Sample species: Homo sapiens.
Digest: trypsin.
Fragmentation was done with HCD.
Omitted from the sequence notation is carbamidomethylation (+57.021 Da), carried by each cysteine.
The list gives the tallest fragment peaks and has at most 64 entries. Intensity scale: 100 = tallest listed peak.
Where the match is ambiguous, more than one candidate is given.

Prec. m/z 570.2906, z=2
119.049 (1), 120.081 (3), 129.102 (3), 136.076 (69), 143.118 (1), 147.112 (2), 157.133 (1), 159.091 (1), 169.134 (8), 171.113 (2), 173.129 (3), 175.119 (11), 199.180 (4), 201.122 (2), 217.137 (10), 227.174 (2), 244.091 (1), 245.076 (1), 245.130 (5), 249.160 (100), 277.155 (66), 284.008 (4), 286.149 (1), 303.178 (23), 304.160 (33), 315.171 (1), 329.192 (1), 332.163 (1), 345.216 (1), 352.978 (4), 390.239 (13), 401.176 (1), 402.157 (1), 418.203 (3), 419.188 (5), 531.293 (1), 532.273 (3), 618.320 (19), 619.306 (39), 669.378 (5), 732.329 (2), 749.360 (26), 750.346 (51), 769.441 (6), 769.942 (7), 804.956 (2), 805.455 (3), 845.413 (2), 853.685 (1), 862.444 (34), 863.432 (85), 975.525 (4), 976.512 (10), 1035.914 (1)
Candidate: YLLMSIDQ[Deamidated]R
Estimated confidence: 0.99
Also possible: -
Chemical formula: C50H82N12O16S
Backbone bonds with an ion: 8 of 8
Species: Homo sapiens
Neutral mass: 1138.567 Da
Peak assignments: 136.076 -> immonium Y, 173.129 -> SI-CO internal, 175.119 -> y1, 199.180 -> LL-CO internal, 201.122 -> SI internal, 217.137 -> LM-CO internal, 227.174 -> LL internal, 245.076 -> DQ[Deamidated] internal, 245.130 -> LM internal, 249.160 -> a2, 277.155 -> b2, 286.149 -> y2-H2O, 304.160 -> y2, 332.163 -> LMS internal, 390.239 -> b3, 401.176 -> y3-H2O, 402.157 -> y3-NH3, 419.188 -> y3, 532.273 -> y4, 619.306 -> y5, 732.329 -> y6-H2O, 750.346 -> y6, 845.413 -> y7-H2O, 863.432 -> y7, 976.512 -> y8